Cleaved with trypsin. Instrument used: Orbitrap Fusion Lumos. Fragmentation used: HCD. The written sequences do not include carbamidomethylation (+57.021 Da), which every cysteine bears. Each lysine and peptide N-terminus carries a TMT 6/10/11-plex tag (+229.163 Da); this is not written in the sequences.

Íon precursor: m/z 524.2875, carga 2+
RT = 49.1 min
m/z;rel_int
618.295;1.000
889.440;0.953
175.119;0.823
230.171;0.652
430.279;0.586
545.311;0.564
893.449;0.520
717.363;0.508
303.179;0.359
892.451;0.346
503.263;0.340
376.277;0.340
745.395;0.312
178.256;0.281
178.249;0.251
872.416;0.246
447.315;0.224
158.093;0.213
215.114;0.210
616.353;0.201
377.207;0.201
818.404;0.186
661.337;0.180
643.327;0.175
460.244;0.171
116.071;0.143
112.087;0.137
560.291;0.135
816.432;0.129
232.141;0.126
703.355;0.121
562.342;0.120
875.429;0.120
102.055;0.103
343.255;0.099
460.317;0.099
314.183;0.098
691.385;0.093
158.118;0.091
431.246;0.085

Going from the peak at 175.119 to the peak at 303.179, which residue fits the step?
Gap of 128.060 observed, consistent with residue mass 128.059 for glutamine (Q).

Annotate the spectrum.
ion	m/z
y1 +R	175.12
y2 +Q	303.18
y4 +AE	503.26
b1 +I	343.26
b3 +SD	545.31
b4 +A	616.35
b5 +E	745.40
y1-NH3	158.09
imm. E	102.06
imm. R-NH3	112.09
tag ion	230.17

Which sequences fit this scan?
- ISDAEQR	0.99

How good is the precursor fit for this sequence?
Expected m/z 524.2852; deviation +4.3 ppm.

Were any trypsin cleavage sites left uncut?
No missed cleavages.

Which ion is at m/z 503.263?
For m/z 503.263, the assignment is y4: the last 4 residues (AEQR), charge 1+.

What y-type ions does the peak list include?
y1, y2 and y4.